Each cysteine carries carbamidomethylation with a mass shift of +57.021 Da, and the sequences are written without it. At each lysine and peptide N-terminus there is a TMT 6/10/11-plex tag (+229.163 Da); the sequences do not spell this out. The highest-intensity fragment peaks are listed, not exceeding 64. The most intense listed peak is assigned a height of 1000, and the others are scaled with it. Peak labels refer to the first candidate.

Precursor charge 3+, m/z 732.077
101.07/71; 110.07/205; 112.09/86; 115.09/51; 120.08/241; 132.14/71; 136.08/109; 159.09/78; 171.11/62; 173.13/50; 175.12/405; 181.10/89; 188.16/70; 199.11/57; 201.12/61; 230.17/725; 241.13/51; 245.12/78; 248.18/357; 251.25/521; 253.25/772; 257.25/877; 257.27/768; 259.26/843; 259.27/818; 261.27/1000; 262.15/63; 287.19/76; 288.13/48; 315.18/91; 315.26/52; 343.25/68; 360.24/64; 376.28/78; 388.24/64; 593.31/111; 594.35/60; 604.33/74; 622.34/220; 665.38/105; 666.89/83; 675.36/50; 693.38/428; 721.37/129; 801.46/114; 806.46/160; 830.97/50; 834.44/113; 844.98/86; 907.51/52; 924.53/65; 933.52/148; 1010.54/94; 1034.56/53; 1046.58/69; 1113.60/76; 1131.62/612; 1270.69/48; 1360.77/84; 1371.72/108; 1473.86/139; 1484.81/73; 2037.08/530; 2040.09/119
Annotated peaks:
- 175.12: y1
- 262.15: y2
- 593.31: y5
- 721.37: y6
- 834.44: y7
- 933.52: y8
- 1034.56: y9
- 1131.62: y10
- 287.19: b1
- 388.24: b2
- 622.34: b4
- 693.38: b5
- 806.46: b6
- 907.51: b7
- 1360.77: b11
- 1473.86: b12
- 801.46: b13 2+
- 844.98: b14 2+
- 245.12: y2-NH3
- 1113.60: y10-H2O
- 1270.69: y11-NH3
- 1484.81: y13-NH3
- 604.33: b4-H2O
- 675.36: b5-H2O
- 1046.58: b8-NH3
- 360.24: a2
- 594.35: a4
- 665.38: a5
- 101.07: immonium Q
- 112.09: immonium R-NH3
- 120.08: immonium F
- 230.17: intact tag
Putative peptide: GTFSAITRPTVIQSIMSR
Confidence: firm, 99%
Modifications: only the fixed ones
Chemical formula: C93[13C]4H165N26[15N]O28S
Monoisotopic mass: 2193.2143 Da
Share of listed intensity explained: 37%
Order taken from the database: F3-S4, I15-M16

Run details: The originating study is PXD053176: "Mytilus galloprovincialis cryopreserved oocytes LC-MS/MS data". Material from Mytilus galloprovincialis was analysed. Enzymatic digestion was performed using trypsin. The instrument in this experiment was LTQ Orbitrap Elite.